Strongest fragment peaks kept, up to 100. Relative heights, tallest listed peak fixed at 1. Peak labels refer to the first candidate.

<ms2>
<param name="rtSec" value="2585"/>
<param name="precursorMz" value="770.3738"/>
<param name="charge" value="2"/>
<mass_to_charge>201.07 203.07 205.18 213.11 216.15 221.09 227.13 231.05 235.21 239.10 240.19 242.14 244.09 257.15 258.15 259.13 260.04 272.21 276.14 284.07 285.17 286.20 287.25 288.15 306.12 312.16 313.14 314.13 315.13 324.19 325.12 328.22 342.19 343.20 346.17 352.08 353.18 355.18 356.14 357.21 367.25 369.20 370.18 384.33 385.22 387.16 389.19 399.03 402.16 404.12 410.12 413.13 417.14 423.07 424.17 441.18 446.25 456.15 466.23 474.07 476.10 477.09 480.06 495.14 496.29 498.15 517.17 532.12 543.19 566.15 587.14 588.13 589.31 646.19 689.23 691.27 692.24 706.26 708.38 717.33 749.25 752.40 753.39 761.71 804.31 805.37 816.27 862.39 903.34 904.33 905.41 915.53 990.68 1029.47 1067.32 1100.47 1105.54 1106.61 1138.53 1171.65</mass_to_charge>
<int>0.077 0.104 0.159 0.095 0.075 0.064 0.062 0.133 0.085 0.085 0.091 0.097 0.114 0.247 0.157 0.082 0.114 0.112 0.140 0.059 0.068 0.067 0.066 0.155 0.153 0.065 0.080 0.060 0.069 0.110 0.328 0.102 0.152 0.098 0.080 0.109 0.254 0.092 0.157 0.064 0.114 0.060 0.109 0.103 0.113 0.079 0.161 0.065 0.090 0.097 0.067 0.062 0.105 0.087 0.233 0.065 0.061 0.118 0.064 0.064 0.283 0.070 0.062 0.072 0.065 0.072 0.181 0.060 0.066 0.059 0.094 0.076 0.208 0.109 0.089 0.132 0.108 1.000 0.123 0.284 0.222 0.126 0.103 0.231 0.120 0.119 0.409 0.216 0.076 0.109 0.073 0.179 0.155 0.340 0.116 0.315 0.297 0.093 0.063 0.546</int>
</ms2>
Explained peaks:
276.14 → y2 +EK
389.19 → y3 +I
476.10 → y4 +S
589.31 → y5 +L
749.25 → y6 +C(+57.02)
862.39 → y7 +L
1105.54 → y9 +DQ
205.18 → b2 +GF
306.12 → b3 +T
288.15 → b3-H2O
417.14 → b4-H2O
532.12 → b5-H2O
477.09 → y4+i
1106.61 → y9+i
Best candidate: GFTEDQLC(+57.02)LSIEK [99%]
Modified residues: carbamidomethylation on C8; Monoisotopic mass: 1538.7287 Da; Precursor mass error: +2.8 ppm; Explained intensity: 17%; Backbone bonds with an ion: 9 of 12; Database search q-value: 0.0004; Source protein: Uncharacterized protein YbbA (ybbA, P55192); Location: 210-222; Protein's organism: Bacillus subtilis; Measured neutral mass: 1538.733 Da

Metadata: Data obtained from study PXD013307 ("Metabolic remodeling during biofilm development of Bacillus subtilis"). Sample: Bacillus subtilis subsp. subtilis NCIB 3610 = ATCC 6051 = DSM 10. Experimental condition: strain: NCIB 3610; material: pellicle biofilm cells; time: 32 h. Protease: trypsin. Which fragmentation method? HCD. Fragments were measured at unit resolution, so match them within 0.5 m/z.